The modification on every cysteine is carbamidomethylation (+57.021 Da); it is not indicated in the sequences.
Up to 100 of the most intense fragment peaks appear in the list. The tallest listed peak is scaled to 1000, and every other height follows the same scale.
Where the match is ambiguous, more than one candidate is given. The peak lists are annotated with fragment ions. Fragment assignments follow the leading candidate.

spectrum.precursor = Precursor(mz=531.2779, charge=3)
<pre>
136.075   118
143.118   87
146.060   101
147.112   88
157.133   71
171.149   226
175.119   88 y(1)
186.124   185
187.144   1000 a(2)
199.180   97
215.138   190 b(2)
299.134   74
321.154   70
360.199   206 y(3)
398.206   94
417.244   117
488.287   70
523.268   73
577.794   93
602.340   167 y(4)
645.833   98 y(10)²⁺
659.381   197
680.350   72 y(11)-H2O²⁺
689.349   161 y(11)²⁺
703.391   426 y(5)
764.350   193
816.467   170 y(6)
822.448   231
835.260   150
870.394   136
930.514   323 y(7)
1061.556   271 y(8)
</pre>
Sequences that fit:
#1 TLSTQMNITK[+114.0429]GQR, probability 0.99
Modifications: a diglycine remnant of ubiquitin on K10; Chemical formula: C64H114N22O23S; Calculated monoisotopic mass: 1590.8148 Da; Error: -1.8 ppm; Explained intensity: 56%; Backbone bonds with an ion: 9 of 12; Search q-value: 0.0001; From protein: Titin (Ttn, A2ASS6); Measured neutral mass: 1590.812 Da; Order taken from the database: T1-L2, T4-Q5, G11-Q12

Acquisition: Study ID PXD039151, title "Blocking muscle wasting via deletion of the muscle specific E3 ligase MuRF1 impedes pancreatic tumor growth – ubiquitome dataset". Organism: Mus musculus. Tibialis anterior muscles pooled per group (3-6 mice), proteins extracted and trypsin digested, diGly (K-ε-GG) peptides enriched with the PTMScan Ubiquitin Remnant Motif kit, LC-MS/MS on Orbitrap Fusion Lumos. Sample details: material: tibialis anterior muscle (pooled); extract: diGly (K-ε-GG) ubiquitin remnant peptide enrichment. The digest was prepared with trypsin. Fragmentation was carried out by HCD, with Orbitrap Fusion Lumos as the instrument.